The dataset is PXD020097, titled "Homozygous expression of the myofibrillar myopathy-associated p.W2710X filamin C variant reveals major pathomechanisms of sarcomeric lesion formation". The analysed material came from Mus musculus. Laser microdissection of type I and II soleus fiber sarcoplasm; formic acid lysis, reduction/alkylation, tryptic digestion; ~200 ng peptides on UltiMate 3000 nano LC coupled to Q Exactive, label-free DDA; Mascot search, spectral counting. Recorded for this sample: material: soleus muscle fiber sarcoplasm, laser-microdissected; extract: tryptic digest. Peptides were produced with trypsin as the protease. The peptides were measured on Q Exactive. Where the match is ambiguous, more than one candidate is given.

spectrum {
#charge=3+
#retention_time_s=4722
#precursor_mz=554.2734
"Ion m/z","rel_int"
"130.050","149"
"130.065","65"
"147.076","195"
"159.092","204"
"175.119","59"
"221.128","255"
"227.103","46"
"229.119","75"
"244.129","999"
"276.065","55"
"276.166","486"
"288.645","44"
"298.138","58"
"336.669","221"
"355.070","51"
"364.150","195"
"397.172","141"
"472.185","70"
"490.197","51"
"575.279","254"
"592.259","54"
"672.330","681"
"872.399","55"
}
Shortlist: {"DC[Carbamidomethyl]LTLTWVPPSDTR": "fairly confident"}
Formula: C72H113N19O24S
Calculated monoisotopic mass: 1659.7927 Da
Precursor error: +3.4 ppm
Explained intensity: 51%
Cleavages seen: 6 of 13
Protein: Myomesin-3 (Myom3, A2ABU4)
Labelled peaks: 159.092: Imm-W, 175.119: y1, 276.065: b2, 276.166: y2, 336.669: y6++, 397.172: int. PPSD, 472.185: b4-H2O, 490.197: b4, 575.279: y5, 672.330: y6, 872.399: b7-H2O